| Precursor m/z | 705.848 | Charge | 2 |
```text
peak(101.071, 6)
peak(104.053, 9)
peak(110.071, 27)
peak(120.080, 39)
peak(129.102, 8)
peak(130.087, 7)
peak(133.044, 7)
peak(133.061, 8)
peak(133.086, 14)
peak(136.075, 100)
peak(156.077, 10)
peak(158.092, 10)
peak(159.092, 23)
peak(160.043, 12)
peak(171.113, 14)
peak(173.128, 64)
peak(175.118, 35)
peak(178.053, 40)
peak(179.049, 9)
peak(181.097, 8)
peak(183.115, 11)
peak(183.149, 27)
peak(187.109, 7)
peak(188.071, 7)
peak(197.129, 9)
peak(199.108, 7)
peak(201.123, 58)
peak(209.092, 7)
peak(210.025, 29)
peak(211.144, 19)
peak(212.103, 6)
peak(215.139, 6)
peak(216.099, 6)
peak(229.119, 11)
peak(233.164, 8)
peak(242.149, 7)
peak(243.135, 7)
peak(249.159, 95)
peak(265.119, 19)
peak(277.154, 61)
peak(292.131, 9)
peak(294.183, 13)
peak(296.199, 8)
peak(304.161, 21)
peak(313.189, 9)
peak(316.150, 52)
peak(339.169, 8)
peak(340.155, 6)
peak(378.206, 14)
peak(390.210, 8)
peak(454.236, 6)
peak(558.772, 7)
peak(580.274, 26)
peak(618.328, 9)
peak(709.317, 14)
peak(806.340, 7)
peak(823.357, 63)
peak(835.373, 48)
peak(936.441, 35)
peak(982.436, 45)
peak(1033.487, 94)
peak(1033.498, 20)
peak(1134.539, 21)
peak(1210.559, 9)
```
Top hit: LYTPLNEFEER, confident, 99%
Molecular formula: C64H95N15O21 | Bonds covered: 8 of 10 | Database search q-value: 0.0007 | Taxon: Mus musculus | Stretches of unproven order: L1-Y2, F8-E9
Peak assignments: 120.080 [imm. F]; 136.075 [imm. Y]; 158.092 [y1-NH3]; 171.113 [TP-CO internal]; 175.118 [y1]; 181.097 [TP-H2O internal]; 183.149 [PL-CO internal]; 199.108 [TP internal]; 211.144 [PL internal]; 249.159 [a2]; 265.119 [YT internal]; 277.154 [b2]; 304.161 [y2]; 378.206 [b3]; 558.772 [y9-H2O++]; 580.274 [y4]; 709.317 [y5]; 806.340 [y6-NH3]; 823.357 [y6]; 936.441 [y7]; 1033.498 [y8]; 1134.539 [y9]

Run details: The sample derives from Mus musculus. Conditions of this sample: strain: C57BL/6J; material: testis; time: 8 weeks of age; extract: calmodulin immunoprecipitation eluate. The proteins had been digested by trypsin. Data were collected on Q Exactive HF. The peak lists were processed by MaxQuant, which moves fragments of known charge to their 1+ m/z.